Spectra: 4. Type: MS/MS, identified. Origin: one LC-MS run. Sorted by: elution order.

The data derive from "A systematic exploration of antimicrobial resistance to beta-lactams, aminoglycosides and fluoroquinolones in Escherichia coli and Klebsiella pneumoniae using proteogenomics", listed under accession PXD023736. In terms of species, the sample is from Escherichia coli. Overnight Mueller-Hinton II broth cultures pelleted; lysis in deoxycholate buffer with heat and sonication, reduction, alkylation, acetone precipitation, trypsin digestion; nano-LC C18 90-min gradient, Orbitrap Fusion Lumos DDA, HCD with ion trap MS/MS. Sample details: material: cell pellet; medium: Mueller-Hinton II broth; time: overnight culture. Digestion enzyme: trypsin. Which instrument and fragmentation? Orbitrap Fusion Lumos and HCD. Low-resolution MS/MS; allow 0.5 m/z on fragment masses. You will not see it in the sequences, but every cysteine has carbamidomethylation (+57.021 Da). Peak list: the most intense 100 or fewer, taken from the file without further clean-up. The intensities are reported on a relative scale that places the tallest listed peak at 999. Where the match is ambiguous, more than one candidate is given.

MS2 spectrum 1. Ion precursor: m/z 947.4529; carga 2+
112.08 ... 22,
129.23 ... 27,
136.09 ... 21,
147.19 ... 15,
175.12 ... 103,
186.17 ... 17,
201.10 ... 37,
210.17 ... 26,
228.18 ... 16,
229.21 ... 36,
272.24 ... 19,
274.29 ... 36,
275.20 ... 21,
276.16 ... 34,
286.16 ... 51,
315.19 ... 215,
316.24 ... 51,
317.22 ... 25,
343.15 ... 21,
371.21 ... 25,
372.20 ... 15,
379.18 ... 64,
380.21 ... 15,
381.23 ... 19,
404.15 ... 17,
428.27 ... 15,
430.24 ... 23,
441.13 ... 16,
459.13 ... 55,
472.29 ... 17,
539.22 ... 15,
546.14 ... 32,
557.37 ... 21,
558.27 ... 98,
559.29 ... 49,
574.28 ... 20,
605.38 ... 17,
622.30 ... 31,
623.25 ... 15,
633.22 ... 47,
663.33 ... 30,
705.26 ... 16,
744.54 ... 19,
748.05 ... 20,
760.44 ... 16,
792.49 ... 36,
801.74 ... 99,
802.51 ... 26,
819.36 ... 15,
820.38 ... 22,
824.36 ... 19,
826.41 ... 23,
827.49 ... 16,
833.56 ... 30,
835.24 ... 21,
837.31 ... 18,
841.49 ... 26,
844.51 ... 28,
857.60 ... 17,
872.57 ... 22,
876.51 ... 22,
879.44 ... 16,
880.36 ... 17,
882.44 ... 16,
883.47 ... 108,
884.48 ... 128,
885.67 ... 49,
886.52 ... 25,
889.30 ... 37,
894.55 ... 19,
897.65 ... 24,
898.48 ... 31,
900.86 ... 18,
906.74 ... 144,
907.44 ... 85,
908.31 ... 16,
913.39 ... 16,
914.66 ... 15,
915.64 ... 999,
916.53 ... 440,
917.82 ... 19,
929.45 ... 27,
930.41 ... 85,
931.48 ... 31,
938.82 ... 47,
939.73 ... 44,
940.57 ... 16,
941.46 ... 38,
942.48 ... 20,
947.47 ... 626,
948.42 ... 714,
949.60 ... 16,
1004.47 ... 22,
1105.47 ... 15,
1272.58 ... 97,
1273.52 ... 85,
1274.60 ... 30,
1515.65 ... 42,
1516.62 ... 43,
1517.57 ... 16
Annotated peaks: y1 at 175.12, y3 at 379.18, y5 at 622.30, y15++ at 833.56, b2 at 229.21, b3 at 286.16, b6 at 557.37, b8 at 826.41, b9 at 941.46, b12 at 1272.58, b14 at 1515.65, a2 at 201.10, a4 at 371.21, y3 13C at 380.21, y5 13C at 623.25, b9 13C at 942.48, b12 13C at 1273.52, b14 13C at 1516.62
Ranking:
* VEGISALRDESDKDGM(+15.99)R - very likely
Modifications: oxidation on M16
Molecular formula: C75H128N24O31S
Share of listed intensity explained: 13%
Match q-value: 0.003

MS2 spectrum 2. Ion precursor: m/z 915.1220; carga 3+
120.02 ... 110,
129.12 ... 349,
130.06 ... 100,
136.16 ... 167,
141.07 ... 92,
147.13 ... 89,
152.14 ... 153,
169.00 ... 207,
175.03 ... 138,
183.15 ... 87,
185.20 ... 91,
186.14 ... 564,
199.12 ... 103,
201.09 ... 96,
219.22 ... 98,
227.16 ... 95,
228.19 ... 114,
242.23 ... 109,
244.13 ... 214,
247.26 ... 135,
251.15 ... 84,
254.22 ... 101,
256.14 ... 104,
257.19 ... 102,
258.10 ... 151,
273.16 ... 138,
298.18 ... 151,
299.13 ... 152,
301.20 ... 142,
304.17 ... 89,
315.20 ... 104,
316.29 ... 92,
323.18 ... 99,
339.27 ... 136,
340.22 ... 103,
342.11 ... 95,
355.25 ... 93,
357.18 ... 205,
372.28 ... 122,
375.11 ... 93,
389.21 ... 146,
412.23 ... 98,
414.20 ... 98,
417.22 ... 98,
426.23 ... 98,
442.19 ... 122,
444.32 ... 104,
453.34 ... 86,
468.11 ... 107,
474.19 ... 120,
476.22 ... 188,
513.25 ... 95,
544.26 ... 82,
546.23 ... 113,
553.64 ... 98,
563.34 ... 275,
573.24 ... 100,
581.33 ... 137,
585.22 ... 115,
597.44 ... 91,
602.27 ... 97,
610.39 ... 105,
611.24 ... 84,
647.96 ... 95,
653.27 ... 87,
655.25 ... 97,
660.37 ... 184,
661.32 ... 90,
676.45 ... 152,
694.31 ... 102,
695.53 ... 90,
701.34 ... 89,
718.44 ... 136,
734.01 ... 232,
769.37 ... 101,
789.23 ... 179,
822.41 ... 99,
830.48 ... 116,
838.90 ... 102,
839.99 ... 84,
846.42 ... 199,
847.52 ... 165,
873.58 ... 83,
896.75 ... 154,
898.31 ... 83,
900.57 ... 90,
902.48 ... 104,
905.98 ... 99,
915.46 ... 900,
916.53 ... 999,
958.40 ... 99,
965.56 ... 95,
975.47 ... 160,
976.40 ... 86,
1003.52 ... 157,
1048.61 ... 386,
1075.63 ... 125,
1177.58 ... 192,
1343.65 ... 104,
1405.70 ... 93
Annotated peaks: y1 at 147.13, y3 at 389.21, y4 at 476.22, y5 at 563.34, y6 at 676.45, y7 at 789.23, y8 at 846.42, y9 at 975.47, b2 at 186.14, b3 at 273.16, y1-H2O at 129.12, y5-NH3 at 546.23, b2-NH3 at 169.00, b4-H2O at 342.11, b6-H2O at 544.26, imm Y at 136.16, y9 13C at 976.40
Ranking:
* ANSSTTTAAEPLKM(+15.99)SYVEGLLSSNQK - very likely
Modifications: oxidation on M14
Molecular formula: C115H191N31O44S
Share of listed intensity explained: 22%
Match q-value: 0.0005

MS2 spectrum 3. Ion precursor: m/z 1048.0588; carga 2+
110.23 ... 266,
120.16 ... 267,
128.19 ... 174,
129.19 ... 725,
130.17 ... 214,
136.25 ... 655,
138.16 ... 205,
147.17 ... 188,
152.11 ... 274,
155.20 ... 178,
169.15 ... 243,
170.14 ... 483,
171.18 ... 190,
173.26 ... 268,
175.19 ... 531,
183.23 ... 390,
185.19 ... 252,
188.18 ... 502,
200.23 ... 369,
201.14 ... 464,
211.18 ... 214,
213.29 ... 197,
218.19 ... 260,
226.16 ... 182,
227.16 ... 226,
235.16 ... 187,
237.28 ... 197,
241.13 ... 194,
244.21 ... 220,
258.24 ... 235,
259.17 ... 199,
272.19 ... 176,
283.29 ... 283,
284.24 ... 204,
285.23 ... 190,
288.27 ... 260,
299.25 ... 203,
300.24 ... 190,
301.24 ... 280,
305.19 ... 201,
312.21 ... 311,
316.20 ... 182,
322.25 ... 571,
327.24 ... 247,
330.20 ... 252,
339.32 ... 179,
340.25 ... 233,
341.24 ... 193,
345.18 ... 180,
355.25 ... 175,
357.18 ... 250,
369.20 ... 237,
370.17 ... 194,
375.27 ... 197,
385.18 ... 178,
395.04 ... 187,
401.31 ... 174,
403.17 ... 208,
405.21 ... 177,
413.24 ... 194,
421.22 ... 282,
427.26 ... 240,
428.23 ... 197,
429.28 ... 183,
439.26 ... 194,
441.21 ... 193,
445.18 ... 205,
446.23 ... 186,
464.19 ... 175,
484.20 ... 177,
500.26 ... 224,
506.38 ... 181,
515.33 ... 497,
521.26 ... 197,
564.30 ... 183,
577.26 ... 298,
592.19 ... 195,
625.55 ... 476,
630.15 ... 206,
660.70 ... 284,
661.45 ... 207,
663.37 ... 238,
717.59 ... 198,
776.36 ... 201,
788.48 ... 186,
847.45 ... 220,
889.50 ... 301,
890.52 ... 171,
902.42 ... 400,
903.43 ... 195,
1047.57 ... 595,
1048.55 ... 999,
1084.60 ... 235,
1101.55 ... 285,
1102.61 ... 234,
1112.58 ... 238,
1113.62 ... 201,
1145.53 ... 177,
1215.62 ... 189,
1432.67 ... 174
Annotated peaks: y1 at 175.19, y2 at 322.25, y4 at 564.30, y5 at 663.37, y7 at 889.50, y9 at 1101.55, y10 at 1215.62, b2 at 200.23, b3 at 301.24, b13 at 1432.67, y2-NH3 at 305.19, b3-H2O at 283.29, imm F at 120.16, imm Y at 136.25, y7 13C at 890.52, y9 13C at 1102.61
Ranking:
* AKTVYSTENPDLLVLEFR - near certain
Modifications: none
Molecular formula: C95H151N23O30
Share of listed intensity explained: 19%
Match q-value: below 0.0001

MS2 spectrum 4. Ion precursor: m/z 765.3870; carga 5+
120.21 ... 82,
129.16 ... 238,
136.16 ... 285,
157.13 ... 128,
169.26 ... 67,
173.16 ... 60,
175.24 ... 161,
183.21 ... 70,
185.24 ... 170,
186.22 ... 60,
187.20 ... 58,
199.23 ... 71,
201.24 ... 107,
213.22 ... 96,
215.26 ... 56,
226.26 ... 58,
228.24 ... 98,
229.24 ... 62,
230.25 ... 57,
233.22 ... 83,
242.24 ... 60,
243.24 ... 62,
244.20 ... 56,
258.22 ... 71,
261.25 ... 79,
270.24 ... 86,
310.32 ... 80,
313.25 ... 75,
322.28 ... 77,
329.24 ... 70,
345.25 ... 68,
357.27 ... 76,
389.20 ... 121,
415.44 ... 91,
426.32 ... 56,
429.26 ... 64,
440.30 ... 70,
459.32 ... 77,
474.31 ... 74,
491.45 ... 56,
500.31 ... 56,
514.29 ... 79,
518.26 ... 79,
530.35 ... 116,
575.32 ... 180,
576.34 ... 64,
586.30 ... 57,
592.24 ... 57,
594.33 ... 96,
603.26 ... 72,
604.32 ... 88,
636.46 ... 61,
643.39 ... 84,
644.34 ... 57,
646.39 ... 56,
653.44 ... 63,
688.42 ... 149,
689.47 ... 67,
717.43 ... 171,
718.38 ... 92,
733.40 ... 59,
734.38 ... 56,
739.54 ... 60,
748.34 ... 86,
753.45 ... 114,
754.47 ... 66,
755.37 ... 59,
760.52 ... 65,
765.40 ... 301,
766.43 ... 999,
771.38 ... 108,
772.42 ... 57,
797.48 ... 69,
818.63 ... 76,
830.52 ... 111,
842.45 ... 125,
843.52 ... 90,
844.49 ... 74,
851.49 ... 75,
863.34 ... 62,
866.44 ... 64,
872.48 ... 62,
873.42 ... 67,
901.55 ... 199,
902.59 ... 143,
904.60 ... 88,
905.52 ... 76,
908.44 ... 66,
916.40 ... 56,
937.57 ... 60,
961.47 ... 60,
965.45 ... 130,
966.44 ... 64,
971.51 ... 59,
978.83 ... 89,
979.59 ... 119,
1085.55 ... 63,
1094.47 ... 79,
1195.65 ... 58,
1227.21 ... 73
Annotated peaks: y1 at 175.24, y2 at 322.28, y3 at 459.32, y4 at 530.35, y5 at 643.39, y6 at 771.38, y7 at 842.45, y8 at 971.51, y9 at 1085.55, y15++ at 904.60, y20++ at 1227.21, b6 at 604.32, b7 at 717.43, b8 at 830.52, b9 at 901.55, y1-H2O at 157.13, y6-H2O at 753.45, b5-NH3 at 500.31, b6-H2O at 586.30, imm F at 120.21, imm Y at 136.16, b7 13C at 718.38, y6 13C at 772.42, b9 13C at 902.59
Ranking:
* KTSSLSILAIAGVEPYQEKPGEEYM(+15.99)NEAQLAHFR - near certain
Modifications: oxidation on M25
Molecular formula: C169H264N44O55S
Share of listed intensity explained: 27%
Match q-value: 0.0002